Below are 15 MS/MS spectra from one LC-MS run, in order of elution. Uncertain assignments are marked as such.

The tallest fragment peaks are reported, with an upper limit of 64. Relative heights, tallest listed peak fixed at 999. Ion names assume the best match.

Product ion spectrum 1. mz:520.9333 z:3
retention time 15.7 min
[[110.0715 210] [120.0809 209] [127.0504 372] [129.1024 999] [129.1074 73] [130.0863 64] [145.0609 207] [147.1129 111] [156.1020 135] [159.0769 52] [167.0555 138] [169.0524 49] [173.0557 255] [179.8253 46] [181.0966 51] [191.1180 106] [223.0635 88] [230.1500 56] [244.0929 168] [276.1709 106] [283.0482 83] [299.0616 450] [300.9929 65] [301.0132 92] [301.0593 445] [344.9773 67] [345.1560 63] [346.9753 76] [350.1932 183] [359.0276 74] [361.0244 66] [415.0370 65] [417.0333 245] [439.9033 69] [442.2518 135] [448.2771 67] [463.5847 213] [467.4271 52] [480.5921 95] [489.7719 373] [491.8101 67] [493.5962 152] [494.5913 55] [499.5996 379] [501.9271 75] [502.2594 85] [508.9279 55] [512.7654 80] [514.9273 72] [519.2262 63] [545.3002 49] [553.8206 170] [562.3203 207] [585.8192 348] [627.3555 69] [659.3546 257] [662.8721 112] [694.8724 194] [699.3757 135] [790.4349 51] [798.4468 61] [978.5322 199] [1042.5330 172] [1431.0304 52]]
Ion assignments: {"y1": 147.11, "y3": 448.28, "y4": 562.32, "y5": 699.38, "y5^2": 350.19, "y6": 798.45, "y8": 1042.53, "y9^2": 585.82, "y10^2": 659.35, "y10^3": 439.90, "y11^2": 694.87, "y11^3": 463.58, "y12^3": 501.93, "b2": 173.06, "b3": 244.09, "y1-H2O": 129.10, "y1-NH3": 130.09, "y2-H2O": 230.15, "y8-CH4SO": 978.53, "y8-H2O^2": 512.77, "y9-CH4SO^2": 553.82, "y10-CH4SO^2": 627.36, "y11-CH4SO^2": 662.87, "a2": 145.06, "p-CH4SO^3": 499.60, "p-H2O^3": 514.93, "imm H": 110.07, "imm F": 120.08, "y12^3 isotope": 502.26}
Interpretation: GDAFKPM[+15.9949]VHNK[+72.0211]TK [0.90]
Explained intensity: 56%
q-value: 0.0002
Protein match: ATP-citrate synthase (LOC113209811, A0A6J1SR61)

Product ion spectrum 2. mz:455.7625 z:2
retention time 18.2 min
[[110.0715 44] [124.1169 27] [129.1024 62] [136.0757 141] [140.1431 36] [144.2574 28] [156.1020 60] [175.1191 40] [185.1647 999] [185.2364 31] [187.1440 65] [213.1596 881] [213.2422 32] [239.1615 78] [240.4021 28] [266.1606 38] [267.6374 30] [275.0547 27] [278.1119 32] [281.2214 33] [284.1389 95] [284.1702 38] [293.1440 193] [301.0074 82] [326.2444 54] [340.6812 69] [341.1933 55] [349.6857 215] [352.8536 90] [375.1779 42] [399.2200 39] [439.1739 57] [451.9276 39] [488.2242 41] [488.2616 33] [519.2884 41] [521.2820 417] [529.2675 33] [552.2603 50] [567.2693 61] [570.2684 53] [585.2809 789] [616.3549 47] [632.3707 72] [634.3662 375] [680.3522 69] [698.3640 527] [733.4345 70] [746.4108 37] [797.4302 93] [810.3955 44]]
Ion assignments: {"y2": 284.17, "y3": 341.19, "y4": 488.22, "y5": 585.28, "y5^2": 293.14, "y6": 698.36, "y6^2": 349.69, "y7": 797.43, "y7^2": 399.22, "b2": 213.16, "b3": 326.24, "y1-H2O": 129.10, "y2-H2O": 266.16, "y5-CH4SO": 521.28, "y6-CH4SO": 634.37, "y7-CH4SO": 733.43, "a2": 185.16, "internal PM[+15.9949]GH": 439.17, "imm H": 110.07}
Interpretation: LVLPM[+15.9949]GHK [0.99]
Explained intensity: 75%
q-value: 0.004

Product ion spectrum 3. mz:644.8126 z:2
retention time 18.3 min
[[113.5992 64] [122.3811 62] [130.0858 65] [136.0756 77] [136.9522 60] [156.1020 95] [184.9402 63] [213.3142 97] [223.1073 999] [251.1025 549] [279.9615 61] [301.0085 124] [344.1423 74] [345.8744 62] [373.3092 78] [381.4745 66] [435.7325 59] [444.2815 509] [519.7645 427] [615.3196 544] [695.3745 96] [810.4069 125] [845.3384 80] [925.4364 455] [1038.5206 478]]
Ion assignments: {"y3": 444.28, "y6": 810.41, "y7": 925.44, "y8": 1038.52, "y8^2": 519.76, "b2": 251.10, "b7": 845.34, "y1-NH3": 130.09, "a2": 223.11, "internal LDD": 344.14, "imm Y": 136.08}
Interpretation: SYLDDNHPK[+72.0211]K [0.80]; else SYLDDNHPKK[+72.0211] [0.05]
Same sequence; the site is what is uncertain.
Protein match: Aspartate aminotransferase (LOC113203372, A0A6J1RYE9)

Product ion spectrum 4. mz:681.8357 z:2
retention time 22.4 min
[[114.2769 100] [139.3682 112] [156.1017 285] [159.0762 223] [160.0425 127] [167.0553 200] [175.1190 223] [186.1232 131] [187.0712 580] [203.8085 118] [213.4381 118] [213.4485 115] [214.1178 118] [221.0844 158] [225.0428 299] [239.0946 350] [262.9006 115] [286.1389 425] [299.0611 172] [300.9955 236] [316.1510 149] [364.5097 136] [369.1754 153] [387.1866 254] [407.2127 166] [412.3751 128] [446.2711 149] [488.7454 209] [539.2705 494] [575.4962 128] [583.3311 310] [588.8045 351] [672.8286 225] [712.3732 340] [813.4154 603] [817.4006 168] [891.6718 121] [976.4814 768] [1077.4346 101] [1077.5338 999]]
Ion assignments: {"y1": 175.12, "y3": 446.27, "y4": 583.33, "y5": 712.37, "y6": 813.42, "y6^2": 407.21, "y7": 976.48, "y7^2": 488.75, "y8": 1077.53, "y8^2": 539.27, "y9^2": 588.80, "b2": 187.07, "b3": 286.14, "b4": 387.19, "b4-H2O": 369.18, "a2": 159.08, "p-H2O^2": 672.83}
Interpretation: DAVTYTEHAK[+72.0211]R [0.90]
Explained intensity: 64%
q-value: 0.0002

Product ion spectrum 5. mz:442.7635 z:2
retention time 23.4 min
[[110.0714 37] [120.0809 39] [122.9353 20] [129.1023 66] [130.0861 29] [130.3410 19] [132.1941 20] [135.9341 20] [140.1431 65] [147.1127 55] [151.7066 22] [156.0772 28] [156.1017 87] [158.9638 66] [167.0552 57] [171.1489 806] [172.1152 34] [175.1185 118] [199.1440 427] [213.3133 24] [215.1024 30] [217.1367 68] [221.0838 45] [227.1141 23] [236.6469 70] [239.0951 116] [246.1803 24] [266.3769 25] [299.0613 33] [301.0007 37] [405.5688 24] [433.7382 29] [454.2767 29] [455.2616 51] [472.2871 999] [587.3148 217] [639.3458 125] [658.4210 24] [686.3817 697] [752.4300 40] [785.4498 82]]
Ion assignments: {"y1": 175.12, "y3": 472.29, "y4": 587.31, "y5": 686.38, "y6": 785.45, "b2": 199.14, "y3-H2O": 454.28, "y3-NH3": 455.26, "a2": 171.15, "internal VD": 215.10}
Interpretation: VVVDPK[+72.0211]R [0.85]
Explained intensity: 72%
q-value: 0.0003

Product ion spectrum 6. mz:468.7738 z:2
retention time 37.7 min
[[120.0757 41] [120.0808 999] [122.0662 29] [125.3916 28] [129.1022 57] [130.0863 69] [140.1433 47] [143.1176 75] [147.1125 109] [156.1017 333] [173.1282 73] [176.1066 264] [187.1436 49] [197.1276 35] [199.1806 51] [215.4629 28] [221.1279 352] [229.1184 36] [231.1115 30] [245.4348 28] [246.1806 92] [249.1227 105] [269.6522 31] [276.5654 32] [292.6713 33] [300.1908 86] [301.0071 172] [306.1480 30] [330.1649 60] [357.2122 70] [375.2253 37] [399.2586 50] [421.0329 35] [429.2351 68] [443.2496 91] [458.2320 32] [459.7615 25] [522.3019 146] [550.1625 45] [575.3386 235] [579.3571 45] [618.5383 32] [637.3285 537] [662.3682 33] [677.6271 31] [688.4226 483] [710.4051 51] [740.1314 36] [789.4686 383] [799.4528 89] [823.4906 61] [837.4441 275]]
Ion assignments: {"y1": 147.11, "y2": 246.18, "y3": 375.23, "y4": 575.34, "y5": 688.42, "y6": 789.47, "b2": 249.12, "y1-H2O": 129.10, "y1-NH3": 130.09, "y3-H2O": 357.21, "b2-H2O": 231.11, "a2": 221.13, "internal EV": 229.12, "internal K[+72.0211]E": 330.16, "internal K[+72.0211]EV": 429.24, "internal LK[+72.0211]E": 443.25, "imm F": 120.08}
Interpretation: FTLK[+72.0211]EVK [0.90]
Explained intensity: 52%
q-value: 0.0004

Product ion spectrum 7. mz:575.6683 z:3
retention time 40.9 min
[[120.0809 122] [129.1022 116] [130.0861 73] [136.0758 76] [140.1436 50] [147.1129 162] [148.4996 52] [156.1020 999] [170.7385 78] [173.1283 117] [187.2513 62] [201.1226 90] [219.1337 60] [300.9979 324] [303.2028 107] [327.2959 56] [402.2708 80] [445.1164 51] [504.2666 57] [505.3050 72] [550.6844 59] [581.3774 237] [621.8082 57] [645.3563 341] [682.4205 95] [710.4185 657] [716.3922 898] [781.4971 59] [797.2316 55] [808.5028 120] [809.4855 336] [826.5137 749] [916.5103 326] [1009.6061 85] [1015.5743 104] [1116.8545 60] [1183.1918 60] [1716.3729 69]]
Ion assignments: {"y1": 147.11, "y3": 303.20, "y4": 402.27, "y6": 645.36, "y7": 716.39, "y8": 916.51, "y9": 1015.57, "b5": 581.38, "b6": 710.42, "b7": 809.49, "b8": 1009.61, "b8^2": 505.31, "y1-H2O": 129.10, "y1-NH3": 130.09, "a6": 682.42, "a7": 781.50}
Interpretation: RPLTLEVK[+72.0211]ADQVGVK [0.90]
Explained intensity: 52%
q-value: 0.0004

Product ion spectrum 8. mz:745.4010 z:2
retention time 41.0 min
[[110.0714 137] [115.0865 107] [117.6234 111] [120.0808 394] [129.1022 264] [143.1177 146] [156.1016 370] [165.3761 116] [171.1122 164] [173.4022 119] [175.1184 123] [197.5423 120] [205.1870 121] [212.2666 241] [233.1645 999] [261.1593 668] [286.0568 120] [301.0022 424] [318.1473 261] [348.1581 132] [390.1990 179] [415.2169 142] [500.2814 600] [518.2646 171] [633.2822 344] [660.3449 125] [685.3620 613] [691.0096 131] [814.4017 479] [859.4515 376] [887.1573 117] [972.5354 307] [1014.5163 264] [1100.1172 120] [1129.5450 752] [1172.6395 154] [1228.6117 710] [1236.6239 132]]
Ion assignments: {"y3": 261.16, "y4": 390.20, "y6": 633.28, "y8": 859.45, "y9": 972.54, "y10": 1172.64, "y11^2": 660.34, "b2": 171.11, "b3": 318.15, "b4": 518.26, "y1-H2O": 129.10, "a2": 143.12}
Interpretation: AVM[+15.9949]K[+72.0211]LLINEEGGK [0.90]
Explained intensity: 29%
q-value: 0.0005

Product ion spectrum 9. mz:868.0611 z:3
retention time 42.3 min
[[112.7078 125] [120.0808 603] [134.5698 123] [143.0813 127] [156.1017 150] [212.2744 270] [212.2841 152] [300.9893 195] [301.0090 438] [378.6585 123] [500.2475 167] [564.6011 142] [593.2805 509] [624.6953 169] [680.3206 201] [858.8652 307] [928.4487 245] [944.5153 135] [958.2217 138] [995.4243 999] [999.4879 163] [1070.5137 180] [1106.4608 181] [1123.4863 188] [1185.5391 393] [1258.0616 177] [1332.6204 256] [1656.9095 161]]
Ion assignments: {"y6": 593.28, "y7": 680.32, "y10": 995.42, "y11": 1123.49, "b7": 928.45, "b8": 999.49, "b8^2": 500.25, "b9": 1070.51, "b10": 1185.54, "b11": 1332.62, "y11-NH3": 1106.46, "internal AA": 143.08, "imm F": 120.08}
Interpretation: AVK[+72.0211]HYEQAADFFQGEESSSSANK [0.40]

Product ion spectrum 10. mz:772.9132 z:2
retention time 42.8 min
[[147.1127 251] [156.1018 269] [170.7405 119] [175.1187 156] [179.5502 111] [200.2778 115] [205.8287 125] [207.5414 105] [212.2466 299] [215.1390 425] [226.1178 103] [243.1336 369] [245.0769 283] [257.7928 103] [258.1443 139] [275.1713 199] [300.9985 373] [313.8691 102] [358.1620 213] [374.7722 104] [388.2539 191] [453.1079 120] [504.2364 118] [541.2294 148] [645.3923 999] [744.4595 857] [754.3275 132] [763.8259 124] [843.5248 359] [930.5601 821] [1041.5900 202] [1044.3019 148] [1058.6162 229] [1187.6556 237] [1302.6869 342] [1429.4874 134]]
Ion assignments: {"y1": 147.11, "y2": 275.17, "y3": 388.25, "y5": 645.39, "y6": 744.46, "y7": 843.52, "y8": 930.56, "y9": 1058.62, "y10": 1187.66, "y11": 1302.69, "b2": 243.13, "b3": 358.16, "y2-NH3": 258.14, "y9-NH3": 1041.59, "a2": 215.14, "internal ED": 245.08}
Interpretation: LEDEQSVVGK[+72.0211]LQK [0.90]
Explained intensity: 67%
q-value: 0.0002

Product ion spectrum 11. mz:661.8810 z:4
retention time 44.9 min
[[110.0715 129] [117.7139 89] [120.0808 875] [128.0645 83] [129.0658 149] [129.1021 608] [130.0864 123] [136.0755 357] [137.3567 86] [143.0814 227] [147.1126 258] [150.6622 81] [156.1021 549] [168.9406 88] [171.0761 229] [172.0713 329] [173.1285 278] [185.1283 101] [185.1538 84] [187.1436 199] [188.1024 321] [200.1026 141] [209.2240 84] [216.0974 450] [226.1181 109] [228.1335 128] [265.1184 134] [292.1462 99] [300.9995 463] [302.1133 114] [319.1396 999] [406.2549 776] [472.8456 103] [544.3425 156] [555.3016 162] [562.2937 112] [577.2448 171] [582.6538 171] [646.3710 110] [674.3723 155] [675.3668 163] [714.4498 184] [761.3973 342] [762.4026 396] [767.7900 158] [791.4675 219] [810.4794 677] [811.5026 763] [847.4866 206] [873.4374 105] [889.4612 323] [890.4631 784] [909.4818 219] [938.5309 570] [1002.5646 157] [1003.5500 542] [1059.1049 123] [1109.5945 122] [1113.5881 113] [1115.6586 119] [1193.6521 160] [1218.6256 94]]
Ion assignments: {"y1": 147.11, "y5": 544.34, "y7": 714.45, "y8": 811.50, "y8^2": 406.25, "y17^2": 938.53, "y20^2": 1115.66, "y21^3": 767.79, "y22^3": 791.47, "y23^3": 810.48, "b2": 216.10, "b12^2": 646.37, "y1-H2O": 129.10, "y1-NH3": 130.09, "a2": 188.10, "internal GAA": 200.10}
Interpretation: NTGAALLKPQK[+72.0211]PLKDDAPAVNLAVK [0.40]; else NTGAALLKPQKPLK[+72.0211]DDAPAVNLAVK [0.35]; else NTGAALLK[+72.0211]PQKPLKDDAPAVNLAVK [0.05]
Same sequence; the site is what is uncertain.

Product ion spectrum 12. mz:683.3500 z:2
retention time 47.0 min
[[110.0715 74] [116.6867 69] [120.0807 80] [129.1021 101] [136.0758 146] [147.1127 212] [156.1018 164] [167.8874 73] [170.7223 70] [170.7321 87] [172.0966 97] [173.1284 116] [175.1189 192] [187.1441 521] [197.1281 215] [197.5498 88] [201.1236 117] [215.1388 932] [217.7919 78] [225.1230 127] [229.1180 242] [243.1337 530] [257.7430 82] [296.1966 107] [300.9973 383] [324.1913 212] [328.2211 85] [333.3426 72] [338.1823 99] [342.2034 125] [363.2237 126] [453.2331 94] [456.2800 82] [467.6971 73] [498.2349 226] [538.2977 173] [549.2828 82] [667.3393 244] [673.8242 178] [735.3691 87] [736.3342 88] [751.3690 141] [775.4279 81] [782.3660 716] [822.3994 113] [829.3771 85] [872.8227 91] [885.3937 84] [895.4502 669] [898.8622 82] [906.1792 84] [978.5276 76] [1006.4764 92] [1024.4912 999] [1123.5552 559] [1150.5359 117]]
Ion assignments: {"y1": 175.12, "y2": 338.18, "y3": 538.30, "y4": 667.34, "y5": 782.37, "y6": 895.45, "y7": 1024.49, "y8": 1123.56, "b2": 243.13, "b3": 342.20, "y7-H2O": 1006.48, "b2-H2O": 225.12, "b3-H2O": 324.19, "b4-H2O": 453.23, "a2": 215.14, "internal VE-CO": 201.12, "internal VE": 229.12, "imm Y": 136.08}
Interpretation: ELVELDEK[+72.0211]YR [0.90]
Explained intensity: 57%
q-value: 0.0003

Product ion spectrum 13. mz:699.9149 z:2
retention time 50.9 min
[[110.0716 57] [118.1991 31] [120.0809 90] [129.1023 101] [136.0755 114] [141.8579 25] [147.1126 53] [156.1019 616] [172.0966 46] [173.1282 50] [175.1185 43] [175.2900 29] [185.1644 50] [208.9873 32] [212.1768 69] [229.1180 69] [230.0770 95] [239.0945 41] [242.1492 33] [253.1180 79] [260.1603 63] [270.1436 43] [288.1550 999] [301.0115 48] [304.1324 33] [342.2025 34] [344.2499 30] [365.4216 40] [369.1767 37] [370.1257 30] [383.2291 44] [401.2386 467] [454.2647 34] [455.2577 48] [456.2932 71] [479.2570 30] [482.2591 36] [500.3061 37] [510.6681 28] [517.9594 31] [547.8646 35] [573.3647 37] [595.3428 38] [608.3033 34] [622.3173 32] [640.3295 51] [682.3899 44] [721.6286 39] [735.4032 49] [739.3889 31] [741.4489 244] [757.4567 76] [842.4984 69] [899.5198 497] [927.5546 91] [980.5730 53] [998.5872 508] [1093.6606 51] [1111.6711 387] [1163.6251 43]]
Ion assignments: {"y1": 147.11, "y5": 573.36, "y7": 741.45, "y8": 842.50, "y9": 899.52, "y10": 998.59, "y11": 1111.67, "b2": 288.16, "b3": 401.24, "b4": 500.31, "y1-H2O": 129.10, "y10-H2O": 980.57, "y11-H2O": 1093.66, "b2-H2O": 270.14, "b3-H2O": 383.23, "a2": 260.16, "internal PAAE": 369.18, "internal PAAEL": 482.26, "internal PAAELL": 595.34}
Interpretation: SK[+72.0211]IVGTPAAELLK [0.90]
Explained intensity: 60%
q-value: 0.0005

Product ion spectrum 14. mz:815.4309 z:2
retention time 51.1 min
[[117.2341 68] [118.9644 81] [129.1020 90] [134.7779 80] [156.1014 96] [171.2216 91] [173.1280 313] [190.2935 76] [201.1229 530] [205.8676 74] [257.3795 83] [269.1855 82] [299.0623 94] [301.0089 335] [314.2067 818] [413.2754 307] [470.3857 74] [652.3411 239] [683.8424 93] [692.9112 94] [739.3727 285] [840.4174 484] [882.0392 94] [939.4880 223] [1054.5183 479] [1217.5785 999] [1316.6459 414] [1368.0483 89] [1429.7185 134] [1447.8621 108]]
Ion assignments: {"y5": 652.34, "y6": 739.37, "y7": 840.42, "y8": 939.49, "y9": 1054.52, "y10": 1217.58, "y11": 1316.65, "y12": 1429.72, "b2": 201.12, "b3": 314.21, "b4": 413.28, "a2": 173.13}
Interpretation: SIIVYDVTSGK[+72.0211]GYR [0.75]

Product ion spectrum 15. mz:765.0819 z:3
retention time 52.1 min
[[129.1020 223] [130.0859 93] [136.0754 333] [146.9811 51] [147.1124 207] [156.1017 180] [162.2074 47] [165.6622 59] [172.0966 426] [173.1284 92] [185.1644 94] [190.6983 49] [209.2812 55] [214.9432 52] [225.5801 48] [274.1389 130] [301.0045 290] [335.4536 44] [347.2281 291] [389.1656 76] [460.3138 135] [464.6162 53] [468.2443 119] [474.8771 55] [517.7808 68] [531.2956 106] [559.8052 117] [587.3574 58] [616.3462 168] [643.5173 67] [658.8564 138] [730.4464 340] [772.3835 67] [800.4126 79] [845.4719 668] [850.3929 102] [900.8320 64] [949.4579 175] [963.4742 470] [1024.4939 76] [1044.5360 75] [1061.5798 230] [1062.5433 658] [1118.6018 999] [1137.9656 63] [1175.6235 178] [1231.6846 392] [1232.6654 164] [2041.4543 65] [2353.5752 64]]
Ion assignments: {"y1": 147.11, "y3": 347.23, "y4": 460.31, "y7": 730.45, "y8": 845.47, "b8": 800.41, "b9": 963.47, "b10": 1062.54, "b11": 1175.62, "y1-H2O": 129.10, "y1-NH3": 130.09, "b10-H2O": 1044.54, "imm Y": 136.08}
Interpretation: IKDAIDSGYVIGK[+86.0368]DGNVISIK isolated at M+2 [0.90]
Explained intensity: 42%
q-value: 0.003

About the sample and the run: The sample is from Frankliniella sp. BIOUG14947-G11. Whole thrips ground in liquid nitrogen, urea lysis, TCA precipitation, trypsin digestion, anti-L-lactyllysine antibody immunoaffinity enrichment; nanoLC reversed-phase C18, 60 min gradient, Orbitrap data-dependent MS/MS (HCD). The sample: material: whole insect; extract: anti-lactyllysine immunoaffinity enrichment. Enzymatic digestion was performed using trypsin. MS2 spectra: HCD, acquired on Q Exactive HF.